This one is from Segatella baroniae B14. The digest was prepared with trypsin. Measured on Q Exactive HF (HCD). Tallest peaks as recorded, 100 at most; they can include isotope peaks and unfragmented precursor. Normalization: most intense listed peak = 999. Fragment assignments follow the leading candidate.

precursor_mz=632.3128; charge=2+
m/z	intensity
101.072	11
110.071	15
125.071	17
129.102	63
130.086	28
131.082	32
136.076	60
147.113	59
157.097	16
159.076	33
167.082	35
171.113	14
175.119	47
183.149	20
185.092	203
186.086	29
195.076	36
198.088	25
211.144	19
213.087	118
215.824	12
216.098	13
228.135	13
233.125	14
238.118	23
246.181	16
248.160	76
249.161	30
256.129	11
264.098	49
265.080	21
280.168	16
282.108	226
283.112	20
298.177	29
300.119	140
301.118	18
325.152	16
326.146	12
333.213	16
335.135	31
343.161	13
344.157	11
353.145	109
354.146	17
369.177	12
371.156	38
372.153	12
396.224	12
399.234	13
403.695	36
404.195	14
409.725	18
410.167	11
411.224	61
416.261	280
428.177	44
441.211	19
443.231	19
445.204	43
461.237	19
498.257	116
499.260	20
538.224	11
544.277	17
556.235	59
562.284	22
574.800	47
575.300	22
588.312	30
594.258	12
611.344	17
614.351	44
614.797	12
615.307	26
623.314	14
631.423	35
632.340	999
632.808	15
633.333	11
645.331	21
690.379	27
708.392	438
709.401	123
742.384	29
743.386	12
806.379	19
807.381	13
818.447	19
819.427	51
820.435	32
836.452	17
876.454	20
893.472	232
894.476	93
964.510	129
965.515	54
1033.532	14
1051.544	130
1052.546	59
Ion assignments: 708.392 = y(6)+; 893.472 = y(8)+; 282.108 = b(3)-H2O+; 185.092 = a(2)+; 300.119 = b(3)+; 1051.544 = y(10)+; 964.510 = y(9)+; 709.401 = y(6)+ isotope; 213.087 = b(2)+; 498.257 = y(4)+; 353.145 = b(4)-H2O+; 894.476 = y(8)+ isotope; 248.160 = y(2)+; 129.102 = y(1)-H2O+; 411.224 = y(3)+; 136.076 = Y immonium; 556.235 = b(6)+; 147.113 = y(1)+; 1052.546 = y(10)+ isotope; 965.515 = y(9)+ isotope; 819.427 = y(7)-NH3+; 574.800 = y(11)++; 428.177 = b(5)+; 371.156 = b(4)+; 195.076 = b(2)-H2O+; 159.076 = internal SA; 131.082 = internal SA-CO; 820.435 = y(7)-NH3+ isotope; 249.161 = y(2)+ isotope; 186.086 = internal GQ; 298.177 = internal PLS; 130.086 = y(1)-NH3+; 690.379 = y(6)-H2O+; 198.088 = internal SAG-H2O; 238.118 = internal PSA-H2O; 575.300 = y(11)++ isotope; 562.284 = internal PLSYT; 499.260 = y(4)+ isotope; 876.454 = y(8)-NH3+; 183.149 = internal PL-CO; 283.112 = b(3)-H2O+ isotope; 441.211 = internal PSAGQ; 818.447 = y(7)-H2O+; 211.144 = internal PL; 461.237 = internal PLSY; 409.725 = y(7)-H2O++; 611.344 = y(5)+; 354.146 = b(4)-H2O+ isotope; 836.452 = y(7)+; 280.168 = internal PLS-H2O; 623.314 = precursor-H2O++; 1033.532 = y(10)-H2O+; 216.098 = internal SAG; 343.161 = a(4)+; 396.224 = internal GQPL; 538.224 = b(6)-H2O+; 344.157 = internal SAGQ; 256.129 = internal PSA; 410.167 = b(5)-H2O+; 101.072 = Q immonium
Candidates, best first:
* DPSAGQPLSYTK (prob. 99%)
Precursor error: -2.6 ppm; Share of listed intensity explained: 62%; Bonds covered: 11 of 11; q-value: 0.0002; Observed mass: 1262.611 Da